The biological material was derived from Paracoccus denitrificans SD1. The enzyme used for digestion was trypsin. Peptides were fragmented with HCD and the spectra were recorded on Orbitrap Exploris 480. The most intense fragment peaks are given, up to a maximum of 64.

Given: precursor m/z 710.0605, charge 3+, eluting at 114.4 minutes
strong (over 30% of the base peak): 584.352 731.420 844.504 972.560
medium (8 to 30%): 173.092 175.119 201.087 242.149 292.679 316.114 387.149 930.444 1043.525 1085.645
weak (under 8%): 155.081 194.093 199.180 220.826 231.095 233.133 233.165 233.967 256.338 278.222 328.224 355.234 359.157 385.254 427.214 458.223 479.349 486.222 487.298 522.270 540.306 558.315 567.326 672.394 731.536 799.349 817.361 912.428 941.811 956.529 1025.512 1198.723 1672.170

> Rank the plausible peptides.
1. AEDAVTETLLLQLFPAQLR (99%)

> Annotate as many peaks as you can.
y1 +R at 175.119; y4 +AQL at 487.298; y5 +P at 584.352; y5++ at 292.679; y6 +F at 731.420; y7 +L at 844.504; y8 +Q at 972.560; y9 +L at 1085.645; y10 +L at 1198.723; b2 +AE at 201.087; b3 +D at 316.114; b4 +A at 387.149; b5 +V at 486.222; b8 +TET at 817.361; b9 +L at 930.444; b10 +L at 1043.525; y5-NH3 at 567.326; b8-H2O at 799.349; b9-H2O at 912.428; b10-H2O at 1025.512; a2 at 173.092; a4 at 359.157; a5 at 458.223; TE internal at 231.095; LQ internal at 242.149; TLL internal at 328.224; LLQ internal at 355.234

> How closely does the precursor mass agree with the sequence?
m/z (calc) = 710.0598; error = +1.0 ppm.

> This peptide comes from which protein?
Periplasmic glucan biosynthesis protein, MdoG (Pden_4350, A1BA70), residues 508 to 526.

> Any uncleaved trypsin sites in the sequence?
The peptide contains none.